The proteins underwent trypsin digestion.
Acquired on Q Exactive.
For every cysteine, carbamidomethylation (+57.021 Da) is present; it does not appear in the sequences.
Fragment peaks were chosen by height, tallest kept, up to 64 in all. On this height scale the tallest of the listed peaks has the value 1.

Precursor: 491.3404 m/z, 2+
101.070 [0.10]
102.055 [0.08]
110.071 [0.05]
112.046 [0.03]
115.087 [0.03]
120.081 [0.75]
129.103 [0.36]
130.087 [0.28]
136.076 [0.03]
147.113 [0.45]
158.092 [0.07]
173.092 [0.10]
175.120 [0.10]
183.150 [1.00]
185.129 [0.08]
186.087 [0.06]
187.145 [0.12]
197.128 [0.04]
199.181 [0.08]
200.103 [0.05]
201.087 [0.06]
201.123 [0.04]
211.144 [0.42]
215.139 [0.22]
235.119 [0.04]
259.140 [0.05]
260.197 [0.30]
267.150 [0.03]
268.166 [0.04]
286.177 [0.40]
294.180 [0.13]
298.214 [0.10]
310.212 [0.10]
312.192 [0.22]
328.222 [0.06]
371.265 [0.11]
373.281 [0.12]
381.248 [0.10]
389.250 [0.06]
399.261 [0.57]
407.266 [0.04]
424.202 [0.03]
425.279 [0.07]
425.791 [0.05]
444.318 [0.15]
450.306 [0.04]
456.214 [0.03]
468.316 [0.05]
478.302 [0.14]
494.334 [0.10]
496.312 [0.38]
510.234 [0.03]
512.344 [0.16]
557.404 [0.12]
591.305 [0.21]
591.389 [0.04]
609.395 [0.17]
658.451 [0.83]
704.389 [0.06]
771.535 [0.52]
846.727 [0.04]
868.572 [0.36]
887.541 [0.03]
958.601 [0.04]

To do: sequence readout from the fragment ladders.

Converting the precursor at m/z 491.3404 (2+) to neutral mass gives 980.666 Da.

y series from the C-terminal end, starting value H2O + H+ (19.018):
y1 147.113: +128.095 = K
y2 260.197: +113.084 = L/I
y3 373.281: +113.084 = L/I
y4 444.318: +71.037 = A
y5 557.404: +113.086 = L/I
y6 658.451: +101.047 = T
y7 771.535: +113.084 = L/I
Last y ion to whole peptide (MH+): 210.14 = a gap consistent with L/I + P

Reading from the N-terminal end, the b series starts at a proton (1.007):
b2 211.144: +210.137 = a gap consistent with L/I + P
b4 425.279: +214.135 = a gap consistent with L/I + T
b6 609.395: +184.116 = a gap consistent with A + L/I
Gap from the last b ion to MH+ - H2O: 354.27 = an open gap

Result: <gap 210.137>LTLALLK, incomplete where a mass is shown. L stands for leucine or isoleucine, which have the same mass.

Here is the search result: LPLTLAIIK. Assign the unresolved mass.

The gap of 210.137 is LP, calculated 210.137.
Its calculated mass is 980.663 Da, and the precursor gives 980.666.

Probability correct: 99%
Peak labels: 129.103 = y1-H2O+, 130.087 = y1-NH3+, 147.113 = y1+, 183.150 = a2+, 185.129 = LA internal, 187.145 = LT-CO internal, 197.128 = LT-H2O internal, 211.144 = b2+, 215.139 = LT internal, 260.197 = y2+, 268.166 = TLA-H2O internal, 286.177 = TLA internal, 294.180 = PLT-H2O internal, 298.214 = LAI internal, 310.212 = LTL-H2O internal, 312.192 = PLT internal, 328.222 = LTL internal, 373.281 = y3+, 399.261 = LTLA internal, 407.266 = b4-H2O+, 425.279 = b4+, 425.791 = y8-H2O++, 444.318 = y4+, 496.312 = PLTLA internal, 557.404 = y5+, 591.389 = b6-H2O+, 609.395 = b6+, 658.451 = y6+, 771.535 = y7+